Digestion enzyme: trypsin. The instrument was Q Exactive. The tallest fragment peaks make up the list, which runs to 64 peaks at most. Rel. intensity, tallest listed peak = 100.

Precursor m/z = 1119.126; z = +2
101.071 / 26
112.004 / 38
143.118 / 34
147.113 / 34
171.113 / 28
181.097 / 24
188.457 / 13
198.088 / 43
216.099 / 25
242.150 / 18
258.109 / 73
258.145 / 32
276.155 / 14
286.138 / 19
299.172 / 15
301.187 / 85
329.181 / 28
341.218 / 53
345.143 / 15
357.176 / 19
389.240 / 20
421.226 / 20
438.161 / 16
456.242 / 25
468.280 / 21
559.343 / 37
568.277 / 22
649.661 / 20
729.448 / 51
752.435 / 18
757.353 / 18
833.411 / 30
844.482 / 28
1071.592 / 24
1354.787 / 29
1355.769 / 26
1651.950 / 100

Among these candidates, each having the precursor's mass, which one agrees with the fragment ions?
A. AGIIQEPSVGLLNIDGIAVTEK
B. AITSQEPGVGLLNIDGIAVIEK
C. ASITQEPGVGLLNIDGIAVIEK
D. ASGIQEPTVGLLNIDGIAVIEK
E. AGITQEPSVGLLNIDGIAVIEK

Choice D, ASGIQEPTVGLLNIDGIAVIEK. Matched fragment ions of the b and y series: 3 for A, 8 for B, 8 for C, 11 for D and 9 for E.

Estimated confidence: confident
Marked peaks: y16 = 1651.950 | a4 = 301.187 | int QE = 258.109 | int LLN = 341.218 | y7 = 729.448 | b3-H2O = 198.088 | y5 = 559.343 | y1 = 147.113 | int GI-CO = 143.118 | y2-H2O = 258.145 | y13 = 1354.787 | int GI = 171.113 | y8 = 844.482 | b4 = 329.181 | Imm-Q = 101.071 | int LNID = 456.242 | b3 = 216.099 | y10 = 1071.592 | b6-H2O = 568.277 | int PTVGL = 468.280 | y3 = 389.240 | int IDG = 286.138 | int DGIA = 357.176 | int IQ = 242.150 | int GIQ = 299.172 | y2 = 276.155